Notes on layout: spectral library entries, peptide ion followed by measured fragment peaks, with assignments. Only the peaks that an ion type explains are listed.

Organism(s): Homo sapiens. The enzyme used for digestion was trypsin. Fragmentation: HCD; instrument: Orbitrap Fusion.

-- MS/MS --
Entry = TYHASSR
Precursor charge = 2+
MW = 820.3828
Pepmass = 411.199
# m/e	I(rel) (%)	ion
136.076	17	Y immonium
158.092	8	y1-NH3
175.119	22	y1
181.109	9	HA-CO internal
209.103	20	HA internal
237.123	50	a2
245.123	6	y2-NH3
262.149	3	y2
273.134	4	YH-CO internal
278.124	2	HAS-H2O internal
279.143	54	y5^2
296.134	2	HAS internal
301.129	6	YH internal
332.157	3	y3-NH3
349.183	30	y3
383.169	2	HASS internal
384.163	3	b3-H2O
402.210	6	y4-H2O
403.193	4	y4-NH3
420.220	100	y4
539.266	3	y5-H2O
540.254	7	y5-NH3
557.280	60	y5
720.345	4	y6
Reliability: secure, 99%

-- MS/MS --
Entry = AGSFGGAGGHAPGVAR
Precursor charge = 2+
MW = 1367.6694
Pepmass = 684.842
# m/e	I(rel) (%)	ion
120.081	29	F immonium
155.082	8	PG internal
175.119	24	y1
246.155	9	y2
254.151	16	PGV internal
475.256	19	y11^2
482.275	11	y5-NH3
499.298	100	y5
503.766	29	y12^2
570.336	49	y6
577.302	25	y13^2
620.815	11	y14^2
621.321	15	y14^2 13C
707.401	24	y7
764.425	21	y8
821.434	66	y9
870.391	24	b11
892.475	20	y10
949.497	43	y11
1006.516	75	y12
Reliability: secure, 99%

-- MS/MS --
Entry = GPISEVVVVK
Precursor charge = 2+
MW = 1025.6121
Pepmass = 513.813
# m/e	I(rel) (%)	ion
127.087	76	a2
129.103	12	y1-H2O
130.086	9	y1-NH3
147.113	17	y1
155.082	83	b2
173.128	15	IS-CO internal
183.149	15	PI-CO internal
199.144	6	VV internal
201.124	10	IS internal
211.145	7	PI internal
217.082	7	SE internal
240.171	11	a3
246.182	19	y2
268.167	6	b3
298.178	4	PIS internal
298.214	7	VVV internal
316.150	26	SEV internal
328.188	8	EVV internal
345.251	22	y3
355.197	4	b4
415.219	49	SEVV internal
427.254	8	EVVV internal
429.235	7	ISEV internal
444.316	15	y4
485.307	7	y9^2
543.392	15	y5
672.428	16	y6
741.449	4	y7-H2O
759.461	100	y7
872.545	33	y8
Reliability: secure, 99%